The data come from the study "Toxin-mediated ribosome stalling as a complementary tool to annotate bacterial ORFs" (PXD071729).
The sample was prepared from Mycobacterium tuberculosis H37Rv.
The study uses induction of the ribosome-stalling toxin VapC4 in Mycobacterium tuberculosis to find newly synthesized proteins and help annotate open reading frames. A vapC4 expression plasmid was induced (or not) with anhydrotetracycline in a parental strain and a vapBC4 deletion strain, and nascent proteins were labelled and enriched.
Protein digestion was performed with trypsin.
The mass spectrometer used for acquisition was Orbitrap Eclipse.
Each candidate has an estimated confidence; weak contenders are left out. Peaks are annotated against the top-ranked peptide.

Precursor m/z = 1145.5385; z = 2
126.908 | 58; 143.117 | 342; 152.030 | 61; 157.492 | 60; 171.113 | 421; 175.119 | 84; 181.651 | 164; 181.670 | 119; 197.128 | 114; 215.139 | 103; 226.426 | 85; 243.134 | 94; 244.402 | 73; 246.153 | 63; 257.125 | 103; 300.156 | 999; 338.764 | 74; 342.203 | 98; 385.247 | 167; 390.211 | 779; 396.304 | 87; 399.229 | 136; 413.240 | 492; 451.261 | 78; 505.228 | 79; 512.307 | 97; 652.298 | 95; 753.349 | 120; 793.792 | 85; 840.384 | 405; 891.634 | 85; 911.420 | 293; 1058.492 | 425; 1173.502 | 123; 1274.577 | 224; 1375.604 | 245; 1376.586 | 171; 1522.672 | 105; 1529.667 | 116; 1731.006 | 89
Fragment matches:
y1 +R 175.12
y2 +A 246.15
y4 +GS 390.21
y5 +D 505.23
y6 +F 652.30
y7 +T 753.35
y8 +S 840.38
y9 +A 911.42
y10 +F 1058.49
y11 +D 1173.50
y12 +T 1274.58
y13 +T 1375.60
y14 +M[Oxidation] 1522.67
b2 +AV 171.11
b3 +E 300.16
b4 +I 413.24
b5 +V 512.31
a2 143.12
a4 385.25
int EI-CO 215.14
int EI 243.13
int GQA 257.13
int VEI 342.20
Leading candidate: AVEIVGQAM[Oxidation]TTDFASTFDGSAR (99%)
Formula: C97H152N26O36S
Calculated mass: 2289.0583 Da
Precursor error: +1.8 ppm
Explained intensity: 78%
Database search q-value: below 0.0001
Species: Mycobacterium tuberculosis
Measured neutral mass: 2289.062 Da